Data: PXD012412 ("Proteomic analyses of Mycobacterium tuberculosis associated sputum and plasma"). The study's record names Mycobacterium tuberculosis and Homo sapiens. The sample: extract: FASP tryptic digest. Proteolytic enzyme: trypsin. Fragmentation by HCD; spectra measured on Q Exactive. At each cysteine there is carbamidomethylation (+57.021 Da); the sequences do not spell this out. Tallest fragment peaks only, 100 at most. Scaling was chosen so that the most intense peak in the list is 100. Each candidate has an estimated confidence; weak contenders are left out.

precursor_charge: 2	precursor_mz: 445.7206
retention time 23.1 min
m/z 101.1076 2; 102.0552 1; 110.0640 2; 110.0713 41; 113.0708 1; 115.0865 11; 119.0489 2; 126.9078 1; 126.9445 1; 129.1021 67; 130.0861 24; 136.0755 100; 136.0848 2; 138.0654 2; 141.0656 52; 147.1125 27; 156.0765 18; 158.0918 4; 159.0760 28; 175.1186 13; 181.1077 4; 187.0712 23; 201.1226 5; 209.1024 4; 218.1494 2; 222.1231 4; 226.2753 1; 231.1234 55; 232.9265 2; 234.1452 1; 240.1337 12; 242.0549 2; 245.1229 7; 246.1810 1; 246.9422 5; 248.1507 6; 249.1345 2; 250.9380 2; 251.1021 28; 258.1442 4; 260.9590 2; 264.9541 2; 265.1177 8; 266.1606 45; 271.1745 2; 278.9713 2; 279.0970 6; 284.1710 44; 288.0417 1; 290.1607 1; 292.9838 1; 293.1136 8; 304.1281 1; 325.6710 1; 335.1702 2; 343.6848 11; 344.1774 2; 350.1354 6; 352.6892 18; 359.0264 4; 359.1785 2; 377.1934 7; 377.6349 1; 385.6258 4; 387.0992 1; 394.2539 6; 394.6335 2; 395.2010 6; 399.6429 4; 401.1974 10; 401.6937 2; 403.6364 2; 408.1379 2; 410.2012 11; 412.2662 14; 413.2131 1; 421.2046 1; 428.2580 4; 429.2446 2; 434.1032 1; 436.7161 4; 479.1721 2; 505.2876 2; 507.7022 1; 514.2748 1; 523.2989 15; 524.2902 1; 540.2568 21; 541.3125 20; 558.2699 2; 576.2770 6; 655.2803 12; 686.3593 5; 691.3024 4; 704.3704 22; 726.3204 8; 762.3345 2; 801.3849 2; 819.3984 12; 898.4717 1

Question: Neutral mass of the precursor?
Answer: It comes to 889.427 Da, via (m/z − 1.00728) × 2.

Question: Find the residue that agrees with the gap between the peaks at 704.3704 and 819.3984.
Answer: Gap of 115.0280 observed, consistent with residue mass 115.0269 for aspartate (D).

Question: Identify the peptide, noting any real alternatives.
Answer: ADYEKHK
Confidence: very high

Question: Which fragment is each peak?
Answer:
- 101.1076: Imm-K
- 102.0552: Imm-E
- 110.0713: Imm-H
- 129.1021: y1-H2O
- 130.0861: y1-NH3
- 136.0755: Imm-Y
- 147.1125: y1
- 159.0760: a2
- 187.0712: b2
- 240.1337: internal-EK-H2O
- 251.1021: internal-DY-CO
- 258.1442: internal-EK
- 265.1177: internal-YE-CO
- 266.1606: y2-H2O
- 279.0970: internal-DY
- 284.1710: y2
- 293.1136: internal-YE
- 343.6848: y5-H2O 2+
- 344.1774: y5-NH3 2+
- 350.1354: b3
- 352.6892: y5 2+
- 377.1934: internal-EKH-H2O
- 394.2539: y3-H2O
- 395.2010: internal-EKH
- 401.1974: y6-H2O 2+
- 401.6937: y6-NH3 2+
- 408.1379: internal-DYE
- 410.2012: y6 2+
- 412.2662: y3
- 421.2046: internal-YEK
- 436.7161: parent-H2O 2+
- 479.1721: b4
- 523.2989: y4-H2O
- 541.3125: y4
- 558.2699: internal-YEKH
- 686.3593: y5-H2O
- 704.3704: y5
- 726.3204: b6-H2O
- 801.3849: y6-H2O
- 819.3984: y6

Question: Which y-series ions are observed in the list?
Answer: y1, y2, y3, y4, y5 and y6.

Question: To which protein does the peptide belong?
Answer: Immunoglobulin kappa constant (IGKC, P01834, Homo sapiens), residues 77 to 83 (other genes whose proteins hold it: 1).

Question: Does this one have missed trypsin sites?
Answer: Yes; the enzyme missed 1, after K5.

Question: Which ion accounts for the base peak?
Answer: Ion Imm-Y is the peak at m/z 136.0755: the immonium ion of tyrosine.